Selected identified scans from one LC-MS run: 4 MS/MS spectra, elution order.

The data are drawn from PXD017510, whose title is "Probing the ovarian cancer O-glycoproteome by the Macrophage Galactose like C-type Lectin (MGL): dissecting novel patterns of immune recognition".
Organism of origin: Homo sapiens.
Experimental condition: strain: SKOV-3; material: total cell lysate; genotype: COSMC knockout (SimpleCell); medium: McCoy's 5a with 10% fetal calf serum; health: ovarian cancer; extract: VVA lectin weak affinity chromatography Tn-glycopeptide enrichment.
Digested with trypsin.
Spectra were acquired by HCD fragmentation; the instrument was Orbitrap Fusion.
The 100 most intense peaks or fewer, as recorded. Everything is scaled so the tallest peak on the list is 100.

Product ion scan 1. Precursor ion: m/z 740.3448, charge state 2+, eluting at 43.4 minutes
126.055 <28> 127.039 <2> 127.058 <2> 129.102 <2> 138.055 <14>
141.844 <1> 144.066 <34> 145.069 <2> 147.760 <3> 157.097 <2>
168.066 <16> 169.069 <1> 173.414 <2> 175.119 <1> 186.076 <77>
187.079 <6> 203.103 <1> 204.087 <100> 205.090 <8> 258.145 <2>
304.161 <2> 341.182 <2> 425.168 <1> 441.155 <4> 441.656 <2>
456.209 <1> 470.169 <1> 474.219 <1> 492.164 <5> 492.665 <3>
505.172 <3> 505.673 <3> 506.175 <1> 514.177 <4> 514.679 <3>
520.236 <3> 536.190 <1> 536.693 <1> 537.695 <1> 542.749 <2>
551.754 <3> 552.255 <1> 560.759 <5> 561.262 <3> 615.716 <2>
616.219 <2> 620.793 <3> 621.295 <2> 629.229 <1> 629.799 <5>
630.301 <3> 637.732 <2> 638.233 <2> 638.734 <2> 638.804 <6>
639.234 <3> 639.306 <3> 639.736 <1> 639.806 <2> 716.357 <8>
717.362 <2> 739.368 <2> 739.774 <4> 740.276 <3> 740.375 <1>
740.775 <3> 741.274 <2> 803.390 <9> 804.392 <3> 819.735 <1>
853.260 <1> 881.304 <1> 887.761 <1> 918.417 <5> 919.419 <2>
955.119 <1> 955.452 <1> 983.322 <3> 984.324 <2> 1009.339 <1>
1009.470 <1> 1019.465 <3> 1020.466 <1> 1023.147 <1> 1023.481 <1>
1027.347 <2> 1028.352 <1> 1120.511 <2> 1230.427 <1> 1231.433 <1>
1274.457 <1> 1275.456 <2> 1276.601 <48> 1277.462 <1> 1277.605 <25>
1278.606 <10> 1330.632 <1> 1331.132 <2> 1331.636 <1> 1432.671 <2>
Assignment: GVTTDSPVSEER, carrying O-linked sugar of composition HexNAc1 (+203.079 Da) at an undetermined site
Confidence: 90%
Annotation: a2 129.102, HexNAc fragment 138.055, HexNAc fragment 144.066, HexNAc fragment iso1 145.069, b2 157.097, HexNAc-2H2O 168.066, HexNAc-2H2O iso1 169.069, y1 175.119, HexNAc-H2O 186.076, HexNAc-H2O iso1 187.079, TT internal 203.103, HexNAc 204.087, HexNAc iso1 205.090, b3 258.145, y2 304.161, b4-H2O 341.182, b5-H2O 456.209, b5 474.219, y4 520.236, y10-H2O++ 551.754, y10-H2O++ iso1 552.255, y10++ 560.759, y10++ iso1 561.262, Y0++ 638.804, Y0++ iso1 639.306, Y0++ iso2 639.806, y6 716.357, y6 iso1 717.362, y7 803.390, y7 iso1 804.392, y8 918.417, y8 iso1 919.419, y9 1019.465, y9 iso1 1020.466, y10 1120.511, Y0 1276.601, Y0 iso1 1277.605, Y0 iso2 1278.606

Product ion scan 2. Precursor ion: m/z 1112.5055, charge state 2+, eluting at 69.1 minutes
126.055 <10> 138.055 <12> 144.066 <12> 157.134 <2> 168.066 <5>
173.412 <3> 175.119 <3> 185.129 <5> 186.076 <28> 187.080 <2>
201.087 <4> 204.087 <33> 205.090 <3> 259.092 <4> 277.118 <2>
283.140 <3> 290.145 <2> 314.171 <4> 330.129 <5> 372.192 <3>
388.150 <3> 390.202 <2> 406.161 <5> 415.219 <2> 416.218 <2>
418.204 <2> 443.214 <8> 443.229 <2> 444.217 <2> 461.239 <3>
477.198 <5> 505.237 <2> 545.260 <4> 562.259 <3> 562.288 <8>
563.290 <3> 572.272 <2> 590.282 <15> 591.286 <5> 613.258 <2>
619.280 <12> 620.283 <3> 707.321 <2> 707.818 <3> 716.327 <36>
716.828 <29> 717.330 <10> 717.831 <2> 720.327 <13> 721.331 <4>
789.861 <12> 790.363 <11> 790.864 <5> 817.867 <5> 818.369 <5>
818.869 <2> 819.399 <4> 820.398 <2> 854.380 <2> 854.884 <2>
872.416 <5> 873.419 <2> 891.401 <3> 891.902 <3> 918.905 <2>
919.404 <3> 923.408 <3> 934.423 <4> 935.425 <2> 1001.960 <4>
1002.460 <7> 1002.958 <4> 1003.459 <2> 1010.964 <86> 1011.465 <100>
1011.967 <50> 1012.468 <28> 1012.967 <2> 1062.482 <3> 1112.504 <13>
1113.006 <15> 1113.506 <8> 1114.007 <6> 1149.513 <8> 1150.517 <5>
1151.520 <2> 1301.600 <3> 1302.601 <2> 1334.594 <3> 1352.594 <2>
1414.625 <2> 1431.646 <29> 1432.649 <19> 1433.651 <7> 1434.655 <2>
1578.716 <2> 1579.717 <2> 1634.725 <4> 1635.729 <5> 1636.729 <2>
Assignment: LAEEFPGQSQDVTGGSQDR + O-linked sugar of composition HexNAc1 (+203.079 Da) (site open)
Confidence: 90%
Annotation: HexNAc fragment 138.055, HexNAc fragment 144.066, a2 157.134, HexNAc-2H2O 168.066, y1 175.119, b2 185.129, HexNAc-H2O 186.076, HexNAc-H2O iso1 187.080, AE internal 201.087, HexNAc 204.087, HexNAc iso1 205.090, EE internal 259.092, EF internal 277.118, PGQ internal 283.140, y2 290.145, b3 314.171, AEE internal 330.129, EEF-H2O internal 388.150, EEF internal 406.161, a4 415.219, y3 418.204, b4 443.214, b4 iso1 444.217, AEEF internal 477.198, y4 505.237, y5 562.259, a5 562.288, a5 iso1 563.290, b5-H2O 572.272, b5 590.282, b5 iso1 591.286, PGQSQD internal 613.258, y6 619.280, y6 iso1 620.283, y14-H2O++ 707.321, y14-NH3++ 707.818, y14++ 716.327, y14++ iso1 716.828, y14++ iso2 717.330, y14++ iso3 717.831, y7 720.327, y7 iso1 721.331, y15++ 789.861, y15++ iso1 790.363, y15++ iso2 790.864, y8 819.399, y8 iso1 820.398, y16++ 854.380, y16++ iso1 854.884, b8 872.416, b8 iso1 873.419, y17++ 918.905, y17++ iso1 919.404, y9 934.423, y9 iso1 935.425, Y0++ 1010.964, Y0++ iso1 1011.465, Y0++ iso2 1011.967, Y0++ iso3 1012.468, y10 1062.482, precursor++ 1112.504, precursor++ iso1 1113.006, precursor++ iso2 1113.506, precursor++ iso3 1114.007, y11 1149.513, y11 iso1 1150.517, y11 iso2 1151.520, b12 1301.600, b12 iso1 1302.601, y13 1334.594, y14-NH3 1414.625, y14 1431.646, y14 iso1 1432.649, y14 iso2 1433.651, y14 iso3 1434.655, y15 1578.716, y15 iso1 1579.717

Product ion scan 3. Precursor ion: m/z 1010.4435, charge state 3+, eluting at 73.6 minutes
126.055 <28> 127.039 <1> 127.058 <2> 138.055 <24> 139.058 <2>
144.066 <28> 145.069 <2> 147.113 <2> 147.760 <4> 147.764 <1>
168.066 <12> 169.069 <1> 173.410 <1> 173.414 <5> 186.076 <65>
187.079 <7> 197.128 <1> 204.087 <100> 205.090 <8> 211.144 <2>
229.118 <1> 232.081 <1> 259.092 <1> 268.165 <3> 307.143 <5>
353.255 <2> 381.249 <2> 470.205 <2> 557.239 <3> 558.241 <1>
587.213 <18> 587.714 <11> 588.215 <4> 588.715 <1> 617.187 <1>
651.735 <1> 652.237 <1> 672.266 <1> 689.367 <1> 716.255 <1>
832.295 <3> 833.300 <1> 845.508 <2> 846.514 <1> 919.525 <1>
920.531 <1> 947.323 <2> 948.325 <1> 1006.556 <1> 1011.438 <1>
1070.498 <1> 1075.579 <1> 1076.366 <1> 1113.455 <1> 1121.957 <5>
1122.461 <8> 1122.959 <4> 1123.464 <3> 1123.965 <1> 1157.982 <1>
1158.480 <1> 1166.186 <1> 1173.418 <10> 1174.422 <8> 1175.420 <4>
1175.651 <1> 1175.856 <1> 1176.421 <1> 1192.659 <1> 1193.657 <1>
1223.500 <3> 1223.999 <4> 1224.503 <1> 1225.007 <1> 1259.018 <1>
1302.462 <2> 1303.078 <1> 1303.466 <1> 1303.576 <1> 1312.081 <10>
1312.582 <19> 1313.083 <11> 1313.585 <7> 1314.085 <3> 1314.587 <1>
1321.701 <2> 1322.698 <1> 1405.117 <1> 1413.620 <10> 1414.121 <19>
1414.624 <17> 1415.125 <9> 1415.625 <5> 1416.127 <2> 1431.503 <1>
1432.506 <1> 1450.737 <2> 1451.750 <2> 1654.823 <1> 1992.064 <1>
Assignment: IPVAPPTTAASSVEEPEDC[Carbamidomethyl]DSYC[Carbamidomethyl]K + O-linked sugar of composition HexNAc2 (+406.159 Da) (site open)
Confidence: 90%
Annotation: HexNAc fragment 138.055, HexNAc fragment iso1 139.058, HexNAc fragment 144.066, HexNAc fragment iso1 145.069, y1 147.113, HexNAc-2H2O 168.066, HexNAc-2H2O iso1 169.069, HexNAc-H2O 186.076, HexNAc-H2O iso1 187.079, PV internal 197.128, HexNAc 204.087, HexNAc iso1 205.090, b2 211.144, VE internal 229.118, EE internal 259.092, PVA internal 268.165, y2 307.143, a4 353.255, b4 381.249, y3 470.205, y4 557.239, y4 iso1 558.241, y9++ 587.213, y9++ iso1 587.714, y9++ iso2 588.215, y9++ iso3 588.715, PEDC[Carbamidomethyl]D internal 617.187, y10++ 651.735, y10++ iso1 652.237, y5 672.266, y11++ 716.255, y6 832.295, y6 iso1 833.300, b10 919.525, b10 iso1 920.531, y7 947.323, y7 iso1 948.325, b12-H2O 1075.579, y8 1076.366, y20++ 1121.957, y20++ iso1 1122.461, y20++ iso2 1122.959, y20++ iso3 1123.464, y9 1173.418, y9 iso1 1174.422, y9 iso2 1175.420, y9 iso3 1176.421, b13 1192.659, b13 iso1 1193.657, y10 1302.462, y10 iso1 1303.466, Y0++ 1312.081, Y0++ iso1 1312.582, Y0++ iso2 1313.083, Y0++ iso3 1313.585, b14 1321.701, b14 iso1 1322.698, Y1++ 1413.620, Y1++ iso1 1414.121, Y1++ iso2 1414.624, Y1++ iso3 1415.125, y11 1431.503, y11 iso1 1432.506, b15 1450.737, b15 iso1 1451.750

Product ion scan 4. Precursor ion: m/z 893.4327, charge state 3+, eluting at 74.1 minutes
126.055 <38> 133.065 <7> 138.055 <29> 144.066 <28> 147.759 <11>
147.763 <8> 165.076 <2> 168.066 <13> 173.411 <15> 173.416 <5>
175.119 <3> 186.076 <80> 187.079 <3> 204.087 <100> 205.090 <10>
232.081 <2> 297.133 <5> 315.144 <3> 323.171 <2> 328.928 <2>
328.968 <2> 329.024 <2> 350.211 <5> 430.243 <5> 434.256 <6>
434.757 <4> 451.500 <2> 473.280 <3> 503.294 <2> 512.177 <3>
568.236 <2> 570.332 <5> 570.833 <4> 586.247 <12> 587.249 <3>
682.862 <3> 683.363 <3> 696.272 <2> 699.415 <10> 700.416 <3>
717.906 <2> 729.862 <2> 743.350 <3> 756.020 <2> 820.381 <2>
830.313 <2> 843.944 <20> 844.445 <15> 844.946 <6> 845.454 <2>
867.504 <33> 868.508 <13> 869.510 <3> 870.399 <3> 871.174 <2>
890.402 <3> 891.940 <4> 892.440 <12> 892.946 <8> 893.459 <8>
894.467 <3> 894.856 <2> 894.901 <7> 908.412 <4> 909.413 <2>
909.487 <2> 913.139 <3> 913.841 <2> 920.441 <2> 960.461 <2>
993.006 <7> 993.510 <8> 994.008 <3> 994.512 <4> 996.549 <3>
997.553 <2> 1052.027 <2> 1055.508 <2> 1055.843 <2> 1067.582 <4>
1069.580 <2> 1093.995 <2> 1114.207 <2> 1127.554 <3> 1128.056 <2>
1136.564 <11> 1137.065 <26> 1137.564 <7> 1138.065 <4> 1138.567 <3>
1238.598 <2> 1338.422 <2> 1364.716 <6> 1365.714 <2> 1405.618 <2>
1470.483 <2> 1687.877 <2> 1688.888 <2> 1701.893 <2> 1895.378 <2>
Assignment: TADPGGSPGPAPAEAEPAPVQSLR plus O-linked sugar of composition HexNAc2 (+406.159 Da), site not determined
Confidence: 90%
Annotation: HexNAc fragment 138.055, HexNAc fragment 144.066, HexNAc-2H2O 168.066, y1 175.119, HexNAc-H2O 186.076, HexNAc-H2O iso1 187.079, HexNAc 204.087, HexNAc iso1 205.090, PGPA internal 323.171, y6++ 350.211, y8++ 434.256, y8++ iso1 434.757, y4 503.294, b7-H2O 568.236, b7 586.247, b7 iso1 587.249, y13++ 682.862, y13++ iso1 683.363, y6 699.415, y6 iso1 700.416, y17++ 843.944, y17++ iso1 844.445, y17++ iso2 844.946, y17++ iso3 845.454, y8 867.504, y8 iso1 868.508, y8 iso2 869.510, b11-H2O 890.402, b11 908.412, b11 iso1 909.413, y21++ 993.006, y21++ iso1 993.510, y21++ iso2 994.008, y21++ iso3 994.512, y9 996.549, y9 iso1 997.553, y10 1067.582, Y0++ 1136.564, Y0++ iso1 1137.065, Y0++ iso2 1137.564, Y0++ iso3 1138.065, y13 1364.716, y13 iso1 1365.714, b16 1405.618